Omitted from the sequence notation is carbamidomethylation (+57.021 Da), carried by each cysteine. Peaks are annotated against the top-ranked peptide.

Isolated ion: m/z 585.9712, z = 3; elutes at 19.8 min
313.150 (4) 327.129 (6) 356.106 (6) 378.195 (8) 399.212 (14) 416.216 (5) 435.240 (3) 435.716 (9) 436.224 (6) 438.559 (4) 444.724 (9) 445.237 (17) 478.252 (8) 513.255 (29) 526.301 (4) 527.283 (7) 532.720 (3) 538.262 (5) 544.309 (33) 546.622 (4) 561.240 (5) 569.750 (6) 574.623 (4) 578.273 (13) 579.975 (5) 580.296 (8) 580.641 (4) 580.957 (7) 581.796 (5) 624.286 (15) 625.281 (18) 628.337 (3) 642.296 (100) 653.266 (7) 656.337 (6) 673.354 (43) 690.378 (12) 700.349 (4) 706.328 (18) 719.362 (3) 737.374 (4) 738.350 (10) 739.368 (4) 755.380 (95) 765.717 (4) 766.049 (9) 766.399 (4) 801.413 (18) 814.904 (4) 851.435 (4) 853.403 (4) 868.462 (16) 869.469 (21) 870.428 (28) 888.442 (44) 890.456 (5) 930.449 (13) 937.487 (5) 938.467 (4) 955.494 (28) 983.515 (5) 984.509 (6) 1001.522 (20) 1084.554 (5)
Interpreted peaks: [(399.21, "y3 +SHR"), (513.26, "y4 +N"), (642.30, "y5 +E"), (755.38, "y6 +I"), (378.20, "y6^2+"), (868.46, "y7 +L"), (955.49, "y8 +S"), (478.25, "y8^2+"), (656.34, "y11^2+ +VEQ"), (445.24, "b5"), (544.31, "b6 +V"), (673.35, "b7 +E"), (801.41, "b8 +Q"), (888.44, "b9 +S"), (444.72, "b9^2+"), (1001.52, "b10 +L"), (624.29, "y5-H2O"), (737.37, "y6-H2O"), (738.35, "y6-NH3"), (851.44, "y7-NH3"), (937.49, "y8-H2O"), (938.47, "y8-NH3"), (526.30, "b6-H2O"), (527.28, "b6-NH3"), (870.43, "b9-H2O"), (435.72, "b9-H2O^2+"), (983.52, "b10-H2O"), (984.51, "b10-NH3"), (579.98, "p-H2O^3+"), (580.30, "p-NH3^3+")]
Match: KGSTAVEQSLIENSHR
Estimated probability: 0.99
Next best: none close
Precursor error: +0.4 ppm
Explained intensity: 72%
Bond coverage: 9 of 15
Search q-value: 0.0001
Measured neutral mass: 1754.892 Da
Residues whose order the peaks leave open: K1-A5, S14-R16

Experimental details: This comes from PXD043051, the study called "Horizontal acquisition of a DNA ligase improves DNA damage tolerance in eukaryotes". Sample origin: Adineta vaga. The protease used was trypsin. MS/MS acquired on timsTOF Pro.